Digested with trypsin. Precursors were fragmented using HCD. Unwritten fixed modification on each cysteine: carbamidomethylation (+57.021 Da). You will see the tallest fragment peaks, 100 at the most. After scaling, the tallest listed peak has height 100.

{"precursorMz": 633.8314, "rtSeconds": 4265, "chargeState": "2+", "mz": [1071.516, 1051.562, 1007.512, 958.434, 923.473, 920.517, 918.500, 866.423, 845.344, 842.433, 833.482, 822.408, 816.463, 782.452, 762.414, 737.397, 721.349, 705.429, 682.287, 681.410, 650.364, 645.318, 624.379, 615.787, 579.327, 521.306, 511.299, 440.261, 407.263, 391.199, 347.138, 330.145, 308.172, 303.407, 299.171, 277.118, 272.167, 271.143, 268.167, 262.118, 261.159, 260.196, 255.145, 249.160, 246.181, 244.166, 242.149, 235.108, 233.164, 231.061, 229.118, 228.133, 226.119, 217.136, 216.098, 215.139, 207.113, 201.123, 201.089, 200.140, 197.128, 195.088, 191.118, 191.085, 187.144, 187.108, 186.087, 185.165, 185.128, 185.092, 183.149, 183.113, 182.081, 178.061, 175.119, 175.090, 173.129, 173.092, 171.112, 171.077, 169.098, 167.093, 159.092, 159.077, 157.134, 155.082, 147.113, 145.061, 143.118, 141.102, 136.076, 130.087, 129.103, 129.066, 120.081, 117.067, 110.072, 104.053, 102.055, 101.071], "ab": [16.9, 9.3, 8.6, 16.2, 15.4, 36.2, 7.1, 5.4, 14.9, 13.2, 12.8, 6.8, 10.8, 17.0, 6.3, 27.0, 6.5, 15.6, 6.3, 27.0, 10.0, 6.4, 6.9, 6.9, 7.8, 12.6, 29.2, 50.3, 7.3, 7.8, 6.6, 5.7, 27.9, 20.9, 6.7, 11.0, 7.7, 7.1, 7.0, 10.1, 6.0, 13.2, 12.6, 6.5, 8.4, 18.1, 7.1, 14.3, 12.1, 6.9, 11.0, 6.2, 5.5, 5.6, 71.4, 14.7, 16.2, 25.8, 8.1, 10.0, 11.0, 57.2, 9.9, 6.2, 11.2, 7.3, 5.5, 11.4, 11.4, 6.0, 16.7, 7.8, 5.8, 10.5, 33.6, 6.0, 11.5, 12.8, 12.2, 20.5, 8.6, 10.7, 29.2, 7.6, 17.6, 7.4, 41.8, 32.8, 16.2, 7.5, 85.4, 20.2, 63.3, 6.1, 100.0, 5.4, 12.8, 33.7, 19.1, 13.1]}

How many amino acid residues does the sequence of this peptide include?
Residues: 12.

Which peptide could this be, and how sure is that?
* SGAMSQALNFIK	0.99

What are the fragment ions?
imm. Q (101.071) | imm. M (104.053) | a2 (117.067) | imm. F (120.081) | y1-H2O (129.103) | y1-NH3 (130.087) | b2 (145.061) | y1 (147.113) | b3 (216.098) | y2 (260.196) | internal ALN (299.171) | b4 (347.138) | y3 (407.263) | y4 (521.306) | y6 (705.429) | y7-NH3 (816.463) | y7 (833.482) | y8 (920.517) | y9 (1051.562)